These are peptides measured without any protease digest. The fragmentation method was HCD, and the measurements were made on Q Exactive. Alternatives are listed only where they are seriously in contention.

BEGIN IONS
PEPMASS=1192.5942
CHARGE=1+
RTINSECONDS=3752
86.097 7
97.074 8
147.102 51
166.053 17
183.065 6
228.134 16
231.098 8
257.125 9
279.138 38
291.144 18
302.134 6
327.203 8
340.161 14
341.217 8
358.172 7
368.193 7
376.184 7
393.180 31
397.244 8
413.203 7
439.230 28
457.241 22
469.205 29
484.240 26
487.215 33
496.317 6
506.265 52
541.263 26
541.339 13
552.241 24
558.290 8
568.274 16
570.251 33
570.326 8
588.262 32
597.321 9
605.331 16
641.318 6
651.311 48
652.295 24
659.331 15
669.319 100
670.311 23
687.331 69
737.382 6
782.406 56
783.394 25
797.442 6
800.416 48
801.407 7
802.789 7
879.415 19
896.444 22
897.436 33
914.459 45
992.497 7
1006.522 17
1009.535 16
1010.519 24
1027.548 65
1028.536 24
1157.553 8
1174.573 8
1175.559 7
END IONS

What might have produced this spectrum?
TEAGQTVINIM[+15.9949] - 0.99

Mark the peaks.
imm L/I (86.10); y1 (166.05); IN internal (228.13); b2 (231.10); AGQ internal (257.13); y2 (279.14); b3 (302.13); VIN internal (327.20); INI internal (341.22); AGQT internal (358.17); y3 (393.18); b5-H2O (469.21); b5 (487.22); y4 (506.27); y5-CH4SO (541.34); b6-H2O (570.25); b6 (588.26); y5 (605.33); a7 (659.33); b7-H2O (669.32); b7-NH3 (670.31); b7 (687.33); b8-H2O (782.41); b8-NH3 (783.39); b8 (800.42); b9-H2O (896.44); b9-NH3 (897.44); b9 (914.46); b10-H2O (1009.54); b10-NH3 (1010.52); b10 (1027.55); parent-H2O (1174.57); parent-NH3 (1175.56)